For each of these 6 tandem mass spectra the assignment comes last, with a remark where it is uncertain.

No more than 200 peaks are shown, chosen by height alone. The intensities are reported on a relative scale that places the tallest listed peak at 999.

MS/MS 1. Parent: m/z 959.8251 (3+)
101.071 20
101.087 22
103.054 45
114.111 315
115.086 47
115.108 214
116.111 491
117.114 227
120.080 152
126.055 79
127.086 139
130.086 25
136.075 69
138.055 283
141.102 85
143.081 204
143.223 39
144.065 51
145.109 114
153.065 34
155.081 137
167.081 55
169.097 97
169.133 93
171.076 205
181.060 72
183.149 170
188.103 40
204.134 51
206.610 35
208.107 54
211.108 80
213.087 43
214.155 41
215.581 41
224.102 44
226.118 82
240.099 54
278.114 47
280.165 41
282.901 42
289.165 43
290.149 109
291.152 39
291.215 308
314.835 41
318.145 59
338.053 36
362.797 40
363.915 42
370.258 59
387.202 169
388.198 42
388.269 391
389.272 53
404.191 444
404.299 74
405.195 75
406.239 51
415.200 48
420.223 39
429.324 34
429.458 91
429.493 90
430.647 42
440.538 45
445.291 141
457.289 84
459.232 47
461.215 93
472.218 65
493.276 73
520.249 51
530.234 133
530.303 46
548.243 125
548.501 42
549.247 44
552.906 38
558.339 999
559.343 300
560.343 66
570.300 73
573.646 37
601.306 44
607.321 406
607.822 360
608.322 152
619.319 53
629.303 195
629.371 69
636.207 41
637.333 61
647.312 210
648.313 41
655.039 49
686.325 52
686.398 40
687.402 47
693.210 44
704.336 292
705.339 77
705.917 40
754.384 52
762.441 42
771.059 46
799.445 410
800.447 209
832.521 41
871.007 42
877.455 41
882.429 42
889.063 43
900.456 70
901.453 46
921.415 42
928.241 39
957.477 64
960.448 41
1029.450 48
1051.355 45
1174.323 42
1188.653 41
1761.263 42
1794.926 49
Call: (itraq4)-GSDGSVGPVGPAGPIGSAGPP(ox)GFP(ox)GAP(ox)GPK(itraq4), likely
Ions assigned:
558.339	y4
116.111	tag reporter
404.191	b3
799.445	y7
607.321	y11 2+
388.269	y2
607.822	y11 2+ isotope
114.111	tag reporter
291.215	y1
559.343	y4 isotope
704.336	b7
117.114	tag reporter
115.108	tag reporter
647.312	b6
800.447	y7 isotope
171.076	internal P(ox)G
143.081	internal P(ox)G-CO
629.303	b6-H2O
608.322	y11 2+ 2nd isotope
120.080	immonium F
445.291	y3
127.086	internal GP-CO
155.081	internal GP
530.234	b5-H2O
548.243	b5
145.109	cleaved tag
169.097	internal PA
461.215	b4
141.102	internal PA-CO
226.118	internal GPA
211.108	internal PP(ox)
705.339	b7 isotope
405.195	b3 isotope
493.276	internal PAGPIG
900.456	b9
629.371	y5
560.343	y4 2nd isotope
957.477	b10
370.258	y2-H2O
318.145	internal P(ox)GF
619.319	a6
389.272	y2 isotope
686.325	b7-H2O
520.249	a5
415.200	internal PP(ox)GF
901.453	b9 isotope
549.247	b5 isotope
289.165	b2
648.313	b6 isotope
686.398	y6

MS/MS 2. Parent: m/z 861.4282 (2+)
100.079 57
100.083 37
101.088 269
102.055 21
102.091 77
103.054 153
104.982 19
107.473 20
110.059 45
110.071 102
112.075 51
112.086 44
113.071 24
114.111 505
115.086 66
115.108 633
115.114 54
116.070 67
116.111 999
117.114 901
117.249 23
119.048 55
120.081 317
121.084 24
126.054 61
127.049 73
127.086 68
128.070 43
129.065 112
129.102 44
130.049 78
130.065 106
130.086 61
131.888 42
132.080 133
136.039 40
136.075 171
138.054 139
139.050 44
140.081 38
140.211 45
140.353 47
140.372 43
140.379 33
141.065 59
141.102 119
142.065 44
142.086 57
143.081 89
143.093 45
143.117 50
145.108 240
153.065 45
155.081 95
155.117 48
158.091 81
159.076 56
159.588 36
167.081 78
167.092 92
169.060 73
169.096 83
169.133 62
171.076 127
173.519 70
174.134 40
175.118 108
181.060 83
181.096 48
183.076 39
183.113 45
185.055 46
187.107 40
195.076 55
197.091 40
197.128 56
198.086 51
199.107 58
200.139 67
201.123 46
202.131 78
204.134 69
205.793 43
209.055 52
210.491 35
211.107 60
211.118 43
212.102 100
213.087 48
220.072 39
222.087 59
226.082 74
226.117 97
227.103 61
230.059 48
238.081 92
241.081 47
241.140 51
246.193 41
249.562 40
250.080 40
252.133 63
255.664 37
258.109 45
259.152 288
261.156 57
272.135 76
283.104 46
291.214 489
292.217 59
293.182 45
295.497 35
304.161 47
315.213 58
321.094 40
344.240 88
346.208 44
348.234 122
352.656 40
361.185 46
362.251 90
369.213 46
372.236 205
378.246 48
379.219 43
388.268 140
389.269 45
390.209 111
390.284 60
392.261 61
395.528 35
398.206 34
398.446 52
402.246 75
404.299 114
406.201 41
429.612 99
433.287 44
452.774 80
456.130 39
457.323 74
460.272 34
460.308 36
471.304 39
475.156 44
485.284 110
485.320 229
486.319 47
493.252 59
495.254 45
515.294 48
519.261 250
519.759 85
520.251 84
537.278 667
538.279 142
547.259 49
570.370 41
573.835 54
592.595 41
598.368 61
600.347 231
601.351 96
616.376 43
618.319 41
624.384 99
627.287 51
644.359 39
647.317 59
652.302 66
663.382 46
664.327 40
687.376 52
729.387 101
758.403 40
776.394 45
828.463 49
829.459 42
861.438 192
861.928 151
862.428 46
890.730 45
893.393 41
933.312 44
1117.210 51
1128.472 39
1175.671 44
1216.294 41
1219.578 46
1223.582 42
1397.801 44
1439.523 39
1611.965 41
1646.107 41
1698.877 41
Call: unassigned

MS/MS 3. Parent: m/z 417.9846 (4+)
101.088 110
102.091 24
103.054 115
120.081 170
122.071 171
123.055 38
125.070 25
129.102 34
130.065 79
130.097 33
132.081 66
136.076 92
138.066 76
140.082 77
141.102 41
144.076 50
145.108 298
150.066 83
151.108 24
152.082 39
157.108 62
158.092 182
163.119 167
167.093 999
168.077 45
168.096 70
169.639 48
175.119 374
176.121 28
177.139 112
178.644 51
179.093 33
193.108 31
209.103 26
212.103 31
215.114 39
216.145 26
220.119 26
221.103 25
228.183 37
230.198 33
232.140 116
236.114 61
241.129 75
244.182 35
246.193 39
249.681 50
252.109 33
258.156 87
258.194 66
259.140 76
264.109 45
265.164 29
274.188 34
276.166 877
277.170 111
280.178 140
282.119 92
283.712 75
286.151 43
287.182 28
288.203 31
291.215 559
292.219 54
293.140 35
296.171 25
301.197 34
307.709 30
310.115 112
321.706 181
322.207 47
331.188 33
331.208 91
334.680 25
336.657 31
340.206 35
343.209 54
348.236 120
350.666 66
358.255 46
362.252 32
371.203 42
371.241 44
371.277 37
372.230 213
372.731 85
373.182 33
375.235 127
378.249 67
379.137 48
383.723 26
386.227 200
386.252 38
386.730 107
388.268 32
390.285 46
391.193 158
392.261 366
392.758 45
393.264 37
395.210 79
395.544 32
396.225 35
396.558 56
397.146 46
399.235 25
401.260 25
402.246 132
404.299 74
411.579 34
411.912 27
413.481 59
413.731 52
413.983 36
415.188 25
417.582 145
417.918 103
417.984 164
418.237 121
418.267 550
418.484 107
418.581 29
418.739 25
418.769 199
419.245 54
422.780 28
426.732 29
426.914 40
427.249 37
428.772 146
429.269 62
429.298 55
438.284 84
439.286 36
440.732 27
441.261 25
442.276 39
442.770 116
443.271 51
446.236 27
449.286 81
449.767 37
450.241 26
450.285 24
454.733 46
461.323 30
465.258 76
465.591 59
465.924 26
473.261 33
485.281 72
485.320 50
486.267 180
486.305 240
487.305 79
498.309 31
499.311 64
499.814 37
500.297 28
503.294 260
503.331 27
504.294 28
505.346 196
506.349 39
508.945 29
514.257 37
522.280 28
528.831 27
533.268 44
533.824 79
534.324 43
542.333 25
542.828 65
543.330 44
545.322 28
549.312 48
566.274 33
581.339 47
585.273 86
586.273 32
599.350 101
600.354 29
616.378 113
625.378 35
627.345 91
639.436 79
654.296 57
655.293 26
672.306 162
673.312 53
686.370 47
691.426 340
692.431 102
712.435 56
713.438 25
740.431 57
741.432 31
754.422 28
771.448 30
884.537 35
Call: (itraq4)-LIDREIISH(cam)DTR, likely
Ions assigned:
276.166	y2
175.119	y1
145.108	cleaved tag
486.305	b3
386.227	b5 2+
158.092	y1-NH3
321.706	b4 2+
417.984	p 4+
672.306	y5
391.193	y3
418.237	p 4+ isotope
442.770	b6 2+
277.170	y2 isotope
418.484	p 4+ 2nd isotope
386.730	b5 2+ isotope
258.156	y2-H2O
585.273	y4
395.210	y9 3+
533.824	b8-H2O 2+
487.305	b3 isotope
465.258	b10 3+
259.140	y2-NH3
258.194	b1
542.828	b8 2+
499.311	b7 2+
157.108	y1-H2O
413.481	p-H2O 4+
465.591	b10 3+ isotope
654.296	y5-H2O
673.312	y5 isotope
413.731	p-NH3 4+
443.271	b6 2+ isotope
379.137	internal SH(cam)D-H2O
322.207	b4 2+ isotope
397.146	internal SH(cam)D
543.330	b8 2+ isotope
534.324	b8-H2O 2+ isotope
426.914	b9 3+
371.277	b2
427.249	b9 3+ isotope
514.257	y8 2+
499.814	b7 2+ isotope
413.983	p-NH3 4+ isotope
625.378	b4-NH3
884.537	b6
293.140	y4 2+
373.182	y3-H2O
230.198	a1
395.544	y9 3+ isotope
586.273	y4 isotope
336.657	y5 2+
771.448	b5
176.121	y1 isotope
754.422	b5-NH3
440.732	y7-H2O 2+
655.293	y5-H2O isotope
465.924	b10 3+ 2nd isotope
399.235	internal REI
418.739	p 4+ 3rd isotope

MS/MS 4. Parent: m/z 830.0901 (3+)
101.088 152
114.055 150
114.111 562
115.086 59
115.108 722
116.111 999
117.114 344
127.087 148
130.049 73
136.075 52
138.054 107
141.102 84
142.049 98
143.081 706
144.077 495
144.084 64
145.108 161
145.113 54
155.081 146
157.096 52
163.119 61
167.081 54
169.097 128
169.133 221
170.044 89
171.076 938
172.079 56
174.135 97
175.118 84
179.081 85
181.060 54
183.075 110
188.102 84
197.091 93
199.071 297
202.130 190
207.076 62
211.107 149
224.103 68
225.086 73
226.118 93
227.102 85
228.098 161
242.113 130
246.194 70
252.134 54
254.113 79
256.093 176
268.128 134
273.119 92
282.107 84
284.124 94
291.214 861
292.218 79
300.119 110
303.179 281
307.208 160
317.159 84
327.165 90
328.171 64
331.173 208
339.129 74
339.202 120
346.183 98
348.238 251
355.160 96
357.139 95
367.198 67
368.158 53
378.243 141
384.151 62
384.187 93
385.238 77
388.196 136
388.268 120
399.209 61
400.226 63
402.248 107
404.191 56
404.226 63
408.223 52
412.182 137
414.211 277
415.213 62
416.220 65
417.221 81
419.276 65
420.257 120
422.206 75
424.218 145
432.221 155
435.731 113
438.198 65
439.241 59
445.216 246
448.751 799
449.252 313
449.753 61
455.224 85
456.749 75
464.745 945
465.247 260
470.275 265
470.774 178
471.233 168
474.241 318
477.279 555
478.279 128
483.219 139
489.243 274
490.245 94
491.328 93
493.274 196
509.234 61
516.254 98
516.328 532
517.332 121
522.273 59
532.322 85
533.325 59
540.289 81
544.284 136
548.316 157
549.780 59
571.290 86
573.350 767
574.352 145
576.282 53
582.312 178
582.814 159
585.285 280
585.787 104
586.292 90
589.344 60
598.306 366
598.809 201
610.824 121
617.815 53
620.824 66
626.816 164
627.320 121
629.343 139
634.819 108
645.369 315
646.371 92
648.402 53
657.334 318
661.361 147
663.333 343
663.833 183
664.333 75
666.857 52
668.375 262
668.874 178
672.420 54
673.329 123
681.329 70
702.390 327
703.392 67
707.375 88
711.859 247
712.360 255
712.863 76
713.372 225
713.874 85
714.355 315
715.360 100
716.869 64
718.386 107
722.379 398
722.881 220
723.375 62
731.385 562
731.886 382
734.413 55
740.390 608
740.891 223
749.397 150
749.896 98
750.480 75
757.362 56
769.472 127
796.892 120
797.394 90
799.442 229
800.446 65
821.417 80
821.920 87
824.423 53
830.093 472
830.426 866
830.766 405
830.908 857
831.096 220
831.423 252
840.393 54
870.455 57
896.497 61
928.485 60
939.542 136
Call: (itraq4)-GETGPAGRP(ox)GEVGPP(ox)GPPGPAGEK(itraq4), likely
Ions assigned:
116.111	tag reporter
830.426	p 3+ isotope
291.214	y1
448.751	y8 2+
115.108	tag reporter
114.111	tag reporter
477.279	y3
830.093	p 3+
830.766	p 3+ 2nd isotope
117.114	tag reporter
663.333	b13 2+
702.390	y6
657.334	b6
645.369	y5
714.355	b7
449.252	y8 2+ isotope
303.179	a2
585.285	b11 2+
414.211	b3-H2O
489.243	b4
712.360	b14 2+ isotope
711.859	b14 2+
799.442	y7
831.096	p 3+ 3rd isotope
331.173	b2
202.130	b1
663.833	b13 2+ isotope
582.312	y11 2+
471.233	b4-H2O
145.108	cleaved tag
582.814	y11 2+ isotope
548.316	y4
432.221	b3
268.128	internal GPP(ox)
478.279	y3 isotope
610.824	y12 2+
420.257	y2
796.892	b16 2+
435.731	b8 2+
300.119	internal P(ox)GE
634.819	b12 2+
402.248	y2-H2O
585.787	b11 2+ isotope
715.360	b7 isotope
174.135	a1
355.160	internal PAGE
490.245	b4 isotope
226.118	internal GPA
646.371	y5 isotope
586.292	b11 2+ 2nd isotope
797.394	b16 2+ isotope
327.165	internal TGPA
282.107	internal P(ox)GE-H2O
292.218	y1 isotope
712.863	b14 2+ 2nd isotope
664.333	b13 2+ 2nd isotope
422.206	internal P(ox)GPPG
367.198	internal VGPP(ox)
703.392	y6 isotope
800.446	y7 isotope
404.226	a3
400.226	y7 2+
415.213	b3-H2O isotope
509.234	internal PGPAGE
449.753	y8 2+ 2nd isotope
896.497	y8
870.455	b8
252.134	internal GPP
576.282	b11-H2O 2+
824.423	p-NH3 3+

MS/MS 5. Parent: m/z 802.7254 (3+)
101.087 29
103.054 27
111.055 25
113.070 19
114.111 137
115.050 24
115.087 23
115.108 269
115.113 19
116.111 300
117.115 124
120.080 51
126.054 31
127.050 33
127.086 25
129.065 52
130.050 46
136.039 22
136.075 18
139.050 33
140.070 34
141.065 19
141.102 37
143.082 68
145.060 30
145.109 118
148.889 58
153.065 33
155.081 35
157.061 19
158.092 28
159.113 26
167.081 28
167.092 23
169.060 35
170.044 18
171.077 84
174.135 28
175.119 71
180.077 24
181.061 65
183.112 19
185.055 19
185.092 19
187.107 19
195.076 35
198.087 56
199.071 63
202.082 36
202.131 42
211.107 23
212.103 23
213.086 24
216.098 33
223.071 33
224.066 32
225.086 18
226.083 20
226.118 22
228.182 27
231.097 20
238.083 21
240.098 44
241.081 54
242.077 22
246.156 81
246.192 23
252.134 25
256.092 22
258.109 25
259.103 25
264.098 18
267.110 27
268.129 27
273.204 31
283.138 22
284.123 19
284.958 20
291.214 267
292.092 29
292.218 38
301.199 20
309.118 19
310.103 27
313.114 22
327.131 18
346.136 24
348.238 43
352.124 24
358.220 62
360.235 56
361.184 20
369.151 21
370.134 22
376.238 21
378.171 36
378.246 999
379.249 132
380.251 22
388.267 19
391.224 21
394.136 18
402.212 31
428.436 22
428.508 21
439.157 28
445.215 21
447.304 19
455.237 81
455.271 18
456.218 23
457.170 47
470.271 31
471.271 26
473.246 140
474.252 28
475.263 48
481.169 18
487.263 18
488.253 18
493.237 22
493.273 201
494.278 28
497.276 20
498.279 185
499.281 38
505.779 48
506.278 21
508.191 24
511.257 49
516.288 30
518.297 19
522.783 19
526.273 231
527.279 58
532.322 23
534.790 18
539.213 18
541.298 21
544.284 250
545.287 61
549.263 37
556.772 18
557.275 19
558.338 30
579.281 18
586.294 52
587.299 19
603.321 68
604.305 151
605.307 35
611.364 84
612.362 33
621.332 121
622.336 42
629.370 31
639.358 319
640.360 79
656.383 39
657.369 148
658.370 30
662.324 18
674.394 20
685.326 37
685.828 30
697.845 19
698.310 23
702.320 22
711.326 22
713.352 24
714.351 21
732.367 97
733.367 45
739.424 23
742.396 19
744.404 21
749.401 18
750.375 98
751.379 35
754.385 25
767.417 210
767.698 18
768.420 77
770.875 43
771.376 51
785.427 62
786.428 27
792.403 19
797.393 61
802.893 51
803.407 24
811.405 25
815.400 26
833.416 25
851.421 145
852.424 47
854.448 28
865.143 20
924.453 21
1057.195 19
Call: unknown

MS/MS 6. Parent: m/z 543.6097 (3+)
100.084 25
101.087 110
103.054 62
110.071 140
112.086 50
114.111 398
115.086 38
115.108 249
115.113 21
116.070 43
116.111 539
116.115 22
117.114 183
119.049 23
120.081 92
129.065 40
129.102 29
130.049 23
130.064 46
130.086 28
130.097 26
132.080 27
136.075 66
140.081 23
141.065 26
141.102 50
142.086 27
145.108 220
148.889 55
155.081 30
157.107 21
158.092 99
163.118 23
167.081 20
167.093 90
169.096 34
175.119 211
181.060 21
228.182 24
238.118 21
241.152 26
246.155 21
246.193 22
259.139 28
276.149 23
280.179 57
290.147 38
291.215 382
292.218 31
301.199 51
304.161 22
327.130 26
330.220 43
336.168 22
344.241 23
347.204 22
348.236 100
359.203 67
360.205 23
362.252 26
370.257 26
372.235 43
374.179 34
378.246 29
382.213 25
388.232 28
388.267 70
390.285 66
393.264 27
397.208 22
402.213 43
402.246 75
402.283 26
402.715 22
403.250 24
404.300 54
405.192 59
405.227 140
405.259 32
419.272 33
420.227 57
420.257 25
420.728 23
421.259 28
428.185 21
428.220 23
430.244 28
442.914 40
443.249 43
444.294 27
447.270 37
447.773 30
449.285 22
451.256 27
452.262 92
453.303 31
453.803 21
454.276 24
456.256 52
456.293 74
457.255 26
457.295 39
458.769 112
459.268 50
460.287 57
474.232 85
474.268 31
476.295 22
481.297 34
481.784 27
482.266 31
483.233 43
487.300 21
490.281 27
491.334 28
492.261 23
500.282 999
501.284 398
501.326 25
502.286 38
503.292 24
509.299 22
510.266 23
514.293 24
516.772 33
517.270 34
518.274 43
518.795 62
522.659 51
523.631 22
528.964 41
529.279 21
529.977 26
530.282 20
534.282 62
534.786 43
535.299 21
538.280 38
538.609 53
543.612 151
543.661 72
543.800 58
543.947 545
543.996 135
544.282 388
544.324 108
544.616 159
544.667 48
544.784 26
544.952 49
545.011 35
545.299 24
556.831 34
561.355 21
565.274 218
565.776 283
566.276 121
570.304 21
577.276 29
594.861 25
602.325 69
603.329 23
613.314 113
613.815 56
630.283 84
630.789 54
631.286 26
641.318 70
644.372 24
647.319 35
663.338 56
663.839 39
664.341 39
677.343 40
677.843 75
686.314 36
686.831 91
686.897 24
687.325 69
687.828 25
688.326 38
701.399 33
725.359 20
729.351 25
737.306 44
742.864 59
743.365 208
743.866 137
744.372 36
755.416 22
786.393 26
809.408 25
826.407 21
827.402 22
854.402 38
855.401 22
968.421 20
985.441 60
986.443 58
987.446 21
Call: (itraq4)-MELERPGGN(-nh3)EITR, toss-up
Ions assigned:
500.282	y4-H2O
116.111	tag reporter
114.111	tag reporter
501.284	y4-H2O isotope
115.108	tag reporter
145.108	cleaved tag
175.119	y1
117.114	tag reporter
543.612	p 3+
158.092	y1-NH3
405.192	b2
112.086	immonium R-NH3
518.274	b3
402.213	b5 2+
502.286	y4-H2O 2nd isotope
647.319	b4
259.139	y2-NH3
490.281	a3
786.393	b5-NH3
729.351	y7
503.292	y4-H2O 3rd isotope
276.149	b1
402.715	b5 2+ isotope
116.115	tag reporter
115.113	tag reporter
826.407	y8
157.107	y1-H2O

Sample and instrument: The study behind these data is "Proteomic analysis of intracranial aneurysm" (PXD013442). Taxon: Homo sapiens. Proteolysis was carried out with trypsin. MS2 spectra: HCD, acquired on LTQ Orbitrap.